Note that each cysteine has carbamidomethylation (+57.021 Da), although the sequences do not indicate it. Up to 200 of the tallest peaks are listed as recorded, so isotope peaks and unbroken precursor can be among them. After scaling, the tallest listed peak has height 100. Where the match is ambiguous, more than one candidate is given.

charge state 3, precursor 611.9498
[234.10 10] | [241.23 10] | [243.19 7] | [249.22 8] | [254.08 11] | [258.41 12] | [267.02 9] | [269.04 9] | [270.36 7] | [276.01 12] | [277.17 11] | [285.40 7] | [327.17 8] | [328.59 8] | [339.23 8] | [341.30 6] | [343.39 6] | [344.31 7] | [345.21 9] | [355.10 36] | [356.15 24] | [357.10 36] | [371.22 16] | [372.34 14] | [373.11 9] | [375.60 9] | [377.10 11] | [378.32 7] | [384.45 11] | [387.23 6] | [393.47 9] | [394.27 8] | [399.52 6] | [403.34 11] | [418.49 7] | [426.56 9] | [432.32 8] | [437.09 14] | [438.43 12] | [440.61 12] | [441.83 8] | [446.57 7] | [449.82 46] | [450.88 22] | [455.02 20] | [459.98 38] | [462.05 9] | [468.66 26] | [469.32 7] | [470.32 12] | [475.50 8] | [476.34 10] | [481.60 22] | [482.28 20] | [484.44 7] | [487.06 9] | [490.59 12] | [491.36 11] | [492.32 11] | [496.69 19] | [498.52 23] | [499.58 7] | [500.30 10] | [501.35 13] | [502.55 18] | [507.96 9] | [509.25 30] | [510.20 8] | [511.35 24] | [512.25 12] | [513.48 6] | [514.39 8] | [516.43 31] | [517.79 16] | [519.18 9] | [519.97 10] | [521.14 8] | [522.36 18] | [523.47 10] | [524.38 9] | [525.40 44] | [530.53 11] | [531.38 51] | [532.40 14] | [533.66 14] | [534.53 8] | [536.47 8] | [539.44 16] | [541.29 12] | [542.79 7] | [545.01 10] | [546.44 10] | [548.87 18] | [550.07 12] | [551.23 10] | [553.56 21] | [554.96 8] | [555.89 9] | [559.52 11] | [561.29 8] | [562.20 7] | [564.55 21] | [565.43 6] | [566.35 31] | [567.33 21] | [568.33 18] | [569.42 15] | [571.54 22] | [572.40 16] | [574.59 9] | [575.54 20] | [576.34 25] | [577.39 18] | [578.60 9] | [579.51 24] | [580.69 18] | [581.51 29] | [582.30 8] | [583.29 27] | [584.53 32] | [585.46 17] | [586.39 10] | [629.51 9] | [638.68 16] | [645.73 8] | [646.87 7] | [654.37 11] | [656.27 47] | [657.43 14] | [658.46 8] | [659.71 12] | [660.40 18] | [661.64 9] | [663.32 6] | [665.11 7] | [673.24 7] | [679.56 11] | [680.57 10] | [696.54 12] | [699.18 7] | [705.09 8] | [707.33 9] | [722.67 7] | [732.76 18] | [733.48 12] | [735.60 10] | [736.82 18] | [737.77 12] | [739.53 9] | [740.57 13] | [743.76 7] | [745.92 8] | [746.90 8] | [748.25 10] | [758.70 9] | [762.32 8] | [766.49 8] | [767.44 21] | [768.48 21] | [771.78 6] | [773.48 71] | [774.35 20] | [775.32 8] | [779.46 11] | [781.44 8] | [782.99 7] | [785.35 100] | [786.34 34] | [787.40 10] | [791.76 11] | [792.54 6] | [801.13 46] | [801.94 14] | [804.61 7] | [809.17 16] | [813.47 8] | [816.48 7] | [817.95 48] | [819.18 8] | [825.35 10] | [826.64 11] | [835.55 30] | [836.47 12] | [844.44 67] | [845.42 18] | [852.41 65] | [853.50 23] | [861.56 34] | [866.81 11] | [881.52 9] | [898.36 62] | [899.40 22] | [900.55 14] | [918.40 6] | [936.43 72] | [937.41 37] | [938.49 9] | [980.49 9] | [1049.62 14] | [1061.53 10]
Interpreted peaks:
* 234.10 = y2 +SK
* 509.25 = y4 +M(+15.99)Q
* 656.27 = y5 +M(+15.99)
* 785.35 = y6 +E
* 898.36 = y7 +L
* 449.82 = y7 2+
* 1061.53 = y8 +Y
* 531.38 = y8 2+
* 773.48 = b7
* 936.43 = b8 +Y
* 1049.62 = b9 +L
* 525.40 = b9 2+
* 663.32 = b11 2+ +EM(+15.99)
* 736.82 = b12 2+ +M(+15.99)
* 801.13 = b13 2+ +Q
* 844.44 = b14 2+ +S
* 918.40 = b8-H2O
* 516.43 = b9-H2O 2+
* 510.20 = y4 iso1
* 657.43 = y5 iso1
* 774.35 = b7 iso1
* 786.34 = y6 iso1
* 899.40 = y7 iso1
* 937.41 = b8 iso1
Sequence: TREGTDLYLEM(+15.99)M(+15.99)QSK
Confidence: almost certain
Runners-up: none found
Mods: oxidation on M11 and oxidation on M12
Chemical formula: C75H124N20O29S2
Precursor mass error: -0.5 ppm
Intensity explained: 27%
Bond coverage: 8 of 14
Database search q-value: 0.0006
From protein: ATP synthase subunit beta (TCDM_08090, V5B8F9)
Location: 214-228
Order not fixed by the main ion series: T1-L7

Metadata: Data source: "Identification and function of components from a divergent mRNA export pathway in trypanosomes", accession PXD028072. Taxon: Trypanosoma cruzi Dm28c. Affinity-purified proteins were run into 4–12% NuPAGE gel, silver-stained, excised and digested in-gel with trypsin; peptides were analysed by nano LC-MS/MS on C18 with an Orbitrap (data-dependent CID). Conditions of this sample: strain: Dm28c; genotype: wild type. The protease here was trypsin. Acquisition instrument: LTQ Orbitrap XL ETD. Low-resolution MS/MS; allow 0.5 m/z on fragment masses.